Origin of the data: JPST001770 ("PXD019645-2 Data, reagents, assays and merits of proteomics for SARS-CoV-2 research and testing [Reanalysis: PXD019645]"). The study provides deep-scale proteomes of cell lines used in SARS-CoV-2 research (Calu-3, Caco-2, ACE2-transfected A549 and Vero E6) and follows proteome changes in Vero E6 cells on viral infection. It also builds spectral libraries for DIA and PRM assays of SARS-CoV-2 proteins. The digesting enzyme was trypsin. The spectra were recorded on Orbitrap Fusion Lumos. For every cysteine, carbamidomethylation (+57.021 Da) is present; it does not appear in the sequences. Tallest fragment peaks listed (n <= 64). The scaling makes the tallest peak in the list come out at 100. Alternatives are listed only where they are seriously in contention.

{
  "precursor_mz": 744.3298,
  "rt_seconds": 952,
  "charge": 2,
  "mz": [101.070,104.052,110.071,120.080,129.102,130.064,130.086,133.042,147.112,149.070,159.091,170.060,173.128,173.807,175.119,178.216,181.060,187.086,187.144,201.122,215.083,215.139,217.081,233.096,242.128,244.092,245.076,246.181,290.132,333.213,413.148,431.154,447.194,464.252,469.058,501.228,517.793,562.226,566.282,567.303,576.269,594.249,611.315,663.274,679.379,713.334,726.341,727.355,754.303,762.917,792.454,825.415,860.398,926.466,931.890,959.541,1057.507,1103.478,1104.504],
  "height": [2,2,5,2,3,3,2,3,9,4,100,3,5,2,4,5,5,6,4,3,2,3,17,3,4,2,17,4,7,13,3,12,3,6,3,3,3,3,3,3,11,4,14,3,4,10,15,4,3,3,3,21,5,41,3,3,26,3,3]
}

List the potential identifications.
{"DEWMTVDFMSVK": "confident"}

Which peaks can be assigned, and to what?
147.112 y1, 246.181 y2, 333.213 y3, 464.252 y4, 611.315 y5, 726.341 y6, 825.415 y7, 926.466 y8, 1057.507 y9, 245.076 b2, 431.154 b3, 129.102 y1-H2O, 130.086 y1-NH3, 413.148 b3-H2O, 217.081 a2, 173.128 TV-CO internal, 201.122 TV internal, 215.083 MT-H2O internal, 233.096 MT internal, 104.052 M immonium, 120.080 F immonium, 159.091 W immonium

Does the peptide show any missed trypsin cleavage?
None.

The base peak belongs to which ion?
It is W immonium at m/z 159.091: the immonium ion of tryptophan.

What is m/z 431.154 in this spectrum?
That's b3 at m/z 431.154, in other words the first 3 residues (DEW), charge 1+.

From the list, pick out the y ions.
y1, y2, y3, y4, y5, y6, y7, y8 and y9.